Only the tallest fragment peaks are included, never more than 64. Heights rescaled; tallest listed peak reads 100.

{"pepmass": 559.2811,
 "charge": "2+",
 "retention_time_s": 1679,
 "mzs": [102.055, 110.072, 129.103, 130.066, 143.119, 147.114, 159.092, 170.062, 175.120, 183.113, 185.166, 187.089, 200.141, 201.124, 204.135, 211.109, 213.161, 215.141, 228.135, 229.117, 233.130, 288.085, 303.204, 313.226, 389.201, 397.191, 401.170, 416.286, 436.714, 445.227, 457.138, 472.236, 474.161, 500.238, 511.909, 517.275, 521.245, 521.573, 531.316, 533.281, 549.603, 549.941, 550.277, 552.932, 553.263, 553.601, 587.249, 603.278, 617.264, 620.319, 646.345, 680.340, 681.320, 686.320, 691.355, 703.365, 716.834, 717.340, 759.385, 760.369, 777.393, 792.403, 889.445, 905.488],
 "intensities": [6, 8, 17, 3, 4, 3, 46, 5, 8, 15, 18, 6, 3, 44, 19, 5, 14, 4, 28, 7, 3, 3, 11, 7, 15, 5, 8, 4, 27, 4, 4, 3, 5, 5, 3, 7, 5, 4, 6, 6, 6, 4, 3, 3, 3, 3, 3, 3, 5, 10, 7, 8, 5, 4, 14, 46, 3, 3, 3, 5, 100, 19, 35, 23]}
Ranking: {"EVWGDDLVGK": "secure, 99%"}
Modified residues: none
Elemental formula: C50H76N12O17
Share of listed intensity explained: 44%
Cleavages seen: 8 of 9
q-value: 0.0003
Source protein: Aspartate carbamoyltransferase (pyrB, A0A4P6HX06)
Stretches of unproven order: E1-V2
Fragment assignments: [(147.114, "y1"), (204.135, "y2"), (303.204, "y3"), (416.286, "y4"), (531.316, "y5"), (646.345, "y6"), (703.365, "y7"), (889.445, "y8"), (445.227, "y8++"), (229.117, "b2"), (587.249, "b5"), (129.103, "y1-H2O"), (436.714, "y8-NH3++"), (211.109, "b2-H2O"), (397.191, "b3-H2O"), (102.055, "a1"), (201.124, "a2"), (550.277, "p-H2O++"), (288.085, "int GDD"), (401.170, "int GDDL"), (474.161, "int WGDD"), (159.092, "Imm-W")]

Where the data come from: For digestion, trypsin was used. Precursors were fragmented using HCD; instrument: Orbitrap Exploris 480.